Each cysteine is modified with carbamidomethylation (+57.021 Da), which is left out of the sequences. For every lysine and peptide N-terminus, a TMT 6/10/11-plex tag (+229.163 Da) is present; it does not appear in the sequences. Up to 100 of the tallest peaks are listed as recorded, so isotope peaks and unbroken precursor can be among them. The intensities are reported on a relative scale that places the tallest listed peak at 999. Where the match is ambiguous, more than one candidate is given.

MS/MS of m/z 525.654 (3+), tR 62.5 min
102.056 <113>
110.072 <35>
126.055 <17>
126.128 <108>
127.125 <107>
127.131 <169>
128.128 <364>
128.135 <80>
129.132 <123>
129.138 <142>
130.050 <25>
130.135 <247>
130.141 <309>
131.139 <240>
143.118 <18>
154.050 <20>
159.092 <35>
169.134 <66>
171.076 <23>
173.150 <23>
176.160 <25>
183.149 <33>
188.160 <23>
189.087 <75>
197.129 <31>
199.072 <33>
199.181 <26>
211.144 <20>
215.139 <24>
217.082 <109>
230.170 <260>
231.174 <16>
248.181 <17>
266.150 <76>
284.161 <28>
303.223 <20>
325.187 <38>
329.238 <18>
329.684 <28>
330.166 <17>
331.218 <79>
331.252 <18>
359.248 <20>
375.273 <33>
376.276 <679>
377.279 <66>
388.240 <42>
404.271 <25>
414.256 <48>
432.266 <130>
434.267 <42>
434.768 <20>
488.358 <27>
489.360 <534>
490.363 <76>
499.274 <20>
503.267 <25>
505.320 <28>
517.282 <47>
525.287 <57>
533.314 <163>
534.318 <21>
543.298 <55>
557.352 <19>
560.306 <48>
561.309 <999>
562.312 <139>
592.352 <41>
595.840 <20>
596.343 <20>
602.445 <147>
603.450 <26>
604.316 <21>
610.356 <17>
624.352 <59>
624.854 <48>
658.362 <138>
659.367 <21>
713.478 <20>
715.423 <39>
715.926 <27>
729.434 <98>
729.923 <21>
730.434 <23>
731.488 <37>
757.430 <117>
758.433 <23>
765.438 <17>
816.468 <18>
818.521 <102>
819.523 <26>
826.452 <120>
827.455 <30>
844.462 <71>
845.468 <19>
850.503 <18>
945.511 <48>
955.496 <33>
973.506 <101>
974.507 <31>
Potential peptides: {"TTEPVSELLK": 0.99}
Modified residues: only the fixed ones | Formula: C65[13C]8H125N13[15N]2O22 | Explained intensity: 85% | Bonds covered: 9 of 9 | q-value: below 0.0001 | Source protein: Cathepsin D (Ctsd, P18242) | Location: 63-72 | Protein's organism: Mus musculus | Measured neutral mass: 1573.940 Da | Order taken from the database: none
Assignments: 376.276 y1; 489.360 y2; 602.445 y3; 731.488 y4; 818.521 y5; 331.218 b1; 432.266 b2; 561.309 b3; 658.362 b4; 757.430 b5; 844.462 b6; 973.506 b7; 359.248 y1-NH3; 713.478 y4-H2O; 414.256 b2-H2O; 543.298 b3-H2O; 826.452 b6-H2O; 955.496 b7-H2O; 303.223 a1; 404.271 a2; 533.314 a3; 729.434 a5; 816.468 a6; 945.511 a7; 169.134 int(PV-CO); 189.087 int(SE-CO); 197.129 int(PV); 199.072 int(SE-H2O); 217.082 int(SE); 266.150 int(PVS-H2O); 284.161 int(PVS); 330.166 int(SEL); 102.056 E immonium; 230.170 intact tag; 126.128 tag reporter; 127.125 tag reporter; 127.131 tag reporter; 128.128 tag reporter; 128.135 tag reporter; 129.132 tag reporter; 129.138 tag reporter; 130.135 tag reporter; 130.141 tag reporter; 131.139 tag reporter; 231.174 intact tag 13C; 377.279 y1 13C; 490.363 y2 13C; 534.318 a3 13C; 562.312 b3 13C; 603.450 y3 13C; 659.367 b4 13C; 730.434 a5 13C; 758.433 b5 13C; 819.523 y5 13C; 827.455 b6-H2O 13C; 845.468 b6 13C; 974.507 b7 13C

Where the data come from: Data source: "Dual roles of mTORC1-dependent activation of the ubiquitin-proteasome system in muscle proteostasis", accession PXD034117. Taxonomy: Mus musculus. Gastrocnemius or tibialis anterior lysed in SDC, trypsin digested, TMT 10-plex labeled, high-pH fractionated into 12 fractions; nanoLC (EASY-nLC 1000, C18, 90 min gradient) on Q Exactive HF, HCD. Peptides were generated by digestion with trypsin. The instrument was Q Exactive HF.